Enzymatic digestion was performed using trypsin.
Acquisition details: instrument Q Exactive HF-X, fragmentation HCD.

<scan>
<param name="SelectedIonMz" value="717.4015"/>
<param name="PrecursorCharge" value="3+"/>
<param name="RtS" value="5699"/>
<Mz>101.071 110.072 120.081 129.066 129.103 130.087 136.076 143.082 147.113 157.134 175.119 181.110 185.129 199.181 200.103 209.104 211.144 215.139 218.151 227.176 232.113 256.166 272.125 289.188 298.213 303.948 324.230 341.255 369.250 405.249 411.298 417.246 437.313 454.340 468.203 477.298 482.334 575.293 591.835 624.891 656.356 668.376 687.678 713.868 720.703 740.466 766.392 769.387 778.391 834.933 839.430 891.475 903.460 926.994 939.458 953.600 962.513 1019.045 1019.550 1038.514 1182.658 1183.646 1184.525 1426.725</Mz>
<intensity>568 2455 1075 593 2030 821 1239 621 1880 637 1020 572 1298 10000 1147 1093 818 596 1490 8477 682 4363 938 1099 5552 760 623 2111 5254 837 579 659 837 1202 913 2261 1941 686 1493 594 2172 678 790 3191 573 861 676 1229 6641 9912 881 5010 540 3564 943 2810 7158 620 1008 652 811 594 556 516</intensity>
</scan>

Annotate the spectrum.
a2 (199.181) | y16²⁺ (834.933) | b2 (227.176) | y19²⁺ (962.513) | y15²⁺ (778.391) | b3 (298.213) | b4 (369.250) | y17²⁺ (891.475) | LAA internal (256.166) | y18²⁺ (926.994) | y14²⁺ (713.868) | y9²⁺ (477.298) | y13²⁺ (656.356) | a4 (341.255) | y1-H2O (129.103) | b5 (482.334) | y1 (147.113) | y12²⁺ (591.835) | y2 (218.151) | LA internal (185.129) | y15-H2O²⁺ (769.387) | a5 (454.340) | QA internal (200.103) | y3 (289.188) | y20²⁺ iso1 (1019.550) | y7 (740.466) | y1-NH3 (130.087) | PL internal (211.144) | y12 (1182.658) | y4 (417.246) | LA-CO internal (157.134) | PLL internal (324.230) | AA internal (143.082) | y20²⁺ (1019.045) | Q immonium (101.071) | y14 (1426.725)

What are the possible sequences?
LLAALLEDEGGN(deam)GRPLLQAAK (0.98)

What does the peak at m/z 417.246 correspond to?
m/z 417.246: y4, the last 4 residues (QAAK), charge 1+.